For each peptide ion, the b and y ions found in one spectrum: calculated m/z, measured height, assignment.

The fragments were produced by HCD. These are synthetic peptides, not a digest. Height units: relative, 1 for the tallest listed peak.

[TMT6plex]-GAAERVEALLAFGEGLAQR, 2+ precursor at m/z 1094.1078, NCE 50
175.119; 1.00 "y1"
287.192; 0.68 "b1"
303.178; 0.08 "y2"
358.229; 0.93 "b2"
374.215; 0.11 "y3"
429.266; 0.83 "b3"
544.320; 0.29 "y5"
558.308; 0.70 "b4"
563.825; 0.29 "b9^2"
620.367; 0.21 "b10^2"
655.885; 0.17 "b11^2"
714.410; 0.22 "b5"
942.521; 0.26 "b7"
1013.558; 0.11 "b8"
1126.642; 0.13 "b9"
1239.726; 0.07 "b10"
1245.695; 0.07 "y12"

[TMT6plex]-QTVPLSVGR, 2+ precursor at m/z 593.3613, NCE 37
175.119; 0.43 "y1"
232.140; 0.06 "y2"
331.209; 0.04 "y3"
358.229; 0.39 "b1"
418.241; 0.09 "y4"
459.276; 0.45 "b2"
531.325; 0.03 "y5"
558.345; 1.00 "b3"
628.378; 0.62 "y6"
655.398; 0.05 "b4"
727.446; 0.22 "y7"
768.482; 0.23 "b5"
828.494; 0.58 "y8"
855.514; 0.34 "b6"
954.582; 0.07 "b7"

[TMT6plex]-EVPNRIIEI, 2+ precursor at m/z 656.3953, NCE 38
132.102; 0.04 "y1"
261.145; 0.07 "y2"
359.213; 0.74 "b1"
374.229; 0.06 "y3"
413.243; 0.68 "b5^2"
458.281; 1.00 "b2"
469.785; 0.16 "b6^2"
526.327; 0.28 "b7^2"
590.848; 0.57 "b8^2"
643.414; 0.04 "y5"
669.377; 0.09 "b4"
757.457; 0.02 "y6"
854.509; 0.50 "y7"
953.578; 0.31 "y8"
1051.646; 0.03 "b7"

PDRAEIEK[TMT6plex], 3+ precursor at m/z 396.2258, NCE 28
185.098; 0.06 "b3^2"
213.087; 0.03 "b2"
220.616; 0.07 "b4^2"
285.138; 0.49 "b5^2"
341.680; 0.06 "b6^2"
369.188; 0.07 "b3"
376.276; 0.91 "y1"
406.201; 0.03 "b7^2"
440.225; 0.06 "b4"
487.795; 0.19 "y6^2"
505.318; 0.97 "y2"
545.309; 0.61 "y7^2"
569.268; 1.00 "b5"
618.402; 0.11 "y3"
682.352; 0.16 "b6"
747.445; 0.03 "y4"
818.482; 0.04 "y5"

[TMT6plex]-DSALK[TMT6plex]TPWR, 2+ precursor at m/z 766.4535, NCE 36
175.119; 0.53 "y1"
345.197; 0.23 "b1"
432.229; 0.07 "b2"
458.251; 0.17 "y3"
487.308; 0.09 "b5^2"
503.266; 0.09 "b3"
537.832; 0.20 "b6^2"
559.299; 0.13 "y4"
594.359; 1.00 "y8^2"
679.398; 0.17 "b8^2"
916.557; 0.11 "y5"
973.608; 0.12 "b5"
1029.641; 0.17 "y6"
1074.656; 0.13 "b6"
1100.678; 0.10 "y7"
1187.710; 0.30 "y8"
1357.788; 0.28 "b8"

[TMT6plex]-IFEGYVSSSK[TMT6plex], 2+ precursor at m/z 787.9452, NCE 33
343.254; 1.00 "b1"
376.276; 0.27 "y1"
463.308; 0.23 "y2"
490.323; 0.36 "b2"
550.340; 0.24 "y3"
619.365; 0.52 "b3"
637.372; 0.56 "y4"
676.387; 0.20 "b4"
736.440; 0.31 "y5"
839.450; 0.33 "b5"
899.504; 0.10 "y6"
938.518; 0.20 "b6"
956.525; 0.36 "y7"
1025.551; 0.08 "b7"
1085.568; 0.16 "y8"
1112.583; 0.03 "b8"
1199.615; 0.03 "b9"
1232.636; 0.34 "y9"

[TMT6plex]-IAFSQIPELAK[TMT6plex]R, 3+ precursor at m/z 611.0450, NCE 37
175.119; 1.00 "y1"
343.254; 0.50 "b1"
358.753; 0.58 "y4^2"
414.291; 0.25 "b2"
471.800; 0.58 "y6^2"
528.342; 0.17 "y7^2"
561.360; 0.42 "b3"
635.888; 0.17 "y9^2"
648.392; 0.25 "b4"
709.422; 0.17 "y10^2"
744.940; 0.58 "y11^2"
776.450; 0.75 "b5"
829.008; 0.17 "b11^2"
889.534; 0.33 "b6"
942.593; 0.67 "y6"

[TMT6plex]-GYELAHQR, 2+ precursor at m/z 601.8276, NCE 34
175.119; 1.00 "y1"
287.192; 0.16 "b1"
303.178; 0.21 "y2"
440.236; 0.13 "y3"
450.255; 0.14 "b2"
450.742; 0.30 "b6^2"
511.274; 0.17 "y4"
514.772; 0.38 "b7^2"
579.298; 0.66 "b3"
624.358; 0.48 "y5"
692.382; 0.44 "b4"
763.419; 0.82 "b5"
900.478; 0.43 "b6"
916.464; 0.23 "y7"
1028.536; 0.36 "b7"

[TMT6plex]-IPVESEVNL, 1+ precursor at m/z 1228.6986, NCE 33
246.145; 0.02 "y2"
343.254; 1.00 "b1"
345.213; 0.01 "y3"
440.307; 0.07 "b2"
539.375; 0.17 "b3"
668.418; 0.24 "b4"
884.493; 0.39 "b6"
886.452; 0.15 "y8"
983.561; 0.17 "b7"
1097.604; 0.10 "b8"

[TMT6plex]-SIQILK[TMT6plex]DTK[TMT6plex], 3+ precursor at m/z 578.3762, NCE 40
317.202; 0.63 "b1"
376.276; 0.35 "y1"
430.286; 0.38 "b2"
475.308; 0.10 "y4^2"
477.323; 1.00 "y2"
531.850; 0.18 "y5^2"
558.345; 0.79 "b3"
571.389; 0.12 "b6^2"
588.392; 0.17 "y6^2"
592.350; 0.39 "y3"
628.903; 0.43 "b7^2"
652.421; 0.23 "y7^2"
671.429; 0.45 "b4"
679.426; 0.05 "b8^2"
708.963; 0.14 "y8^2"
784.513; 0.25 "b5"
949.608; 0.15 "y4"
1062.692; 0.13 "y5"
1175.776; 0.07 "y6"
1256.798; 0.03 "b7"